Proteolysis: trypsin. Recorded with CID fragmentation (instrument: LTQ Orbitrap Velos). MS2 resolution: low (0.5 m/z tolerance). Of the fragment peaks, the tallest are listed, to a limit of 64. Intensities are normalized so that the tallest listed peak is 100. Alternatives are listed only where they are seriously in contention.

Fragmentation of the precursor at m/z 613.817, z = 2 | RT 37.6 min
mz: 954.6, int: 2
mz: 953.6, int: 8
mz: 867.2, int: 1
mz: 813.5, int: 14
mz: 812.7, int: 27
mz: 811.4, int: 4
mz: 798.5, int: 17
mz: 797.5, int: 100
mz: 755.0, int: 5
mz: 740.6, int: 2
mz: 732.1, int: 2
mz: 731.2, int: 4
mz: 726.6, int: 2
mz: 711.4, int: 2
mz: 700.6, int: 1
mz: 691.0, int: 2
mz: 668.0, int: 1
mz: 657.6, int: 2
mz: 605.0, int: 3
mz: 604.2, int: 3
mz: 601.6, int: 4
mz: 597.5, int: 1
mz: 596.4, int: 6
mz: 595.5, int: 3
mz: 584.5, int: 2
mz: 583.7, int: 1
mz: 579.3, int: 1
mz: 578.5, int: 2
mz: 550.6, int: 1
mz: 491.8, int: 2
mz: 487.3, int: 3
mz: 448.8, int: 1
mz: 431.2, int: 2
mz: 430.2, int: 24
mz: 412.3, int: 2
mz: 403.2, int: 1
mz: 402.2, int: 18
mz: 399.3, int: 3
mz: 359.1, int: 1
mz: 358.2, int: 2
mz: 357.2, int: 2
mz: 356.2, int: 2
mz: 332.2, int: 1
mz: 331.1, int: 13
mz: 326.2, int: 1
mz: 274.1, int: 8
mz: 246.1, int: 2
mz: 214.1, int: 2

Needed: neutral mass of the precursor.
By the relation M = (m/z − 1.00728) × 2, M is 1225.619 Da.

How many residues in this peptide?
Peptide length = 11 residues.

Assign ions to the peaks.
487.3: y4+
797.5: y7+ +PVN
399.3: y7++
953.6: y9+ +GV
274.1: b2+ +SW
331.1: b3+ +G
430.2: b4+ +V
402.2: a4+
605.0: prec-H2O++
431.2: b4+ M+1
798.5: y7+ M+1
954.6: y9+ M+1

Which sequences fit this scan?
SWGVPVNPQSR (prob. 0.99)

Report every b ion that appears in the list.
b2, b3 and b4.

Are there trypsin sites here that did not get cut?
Zero.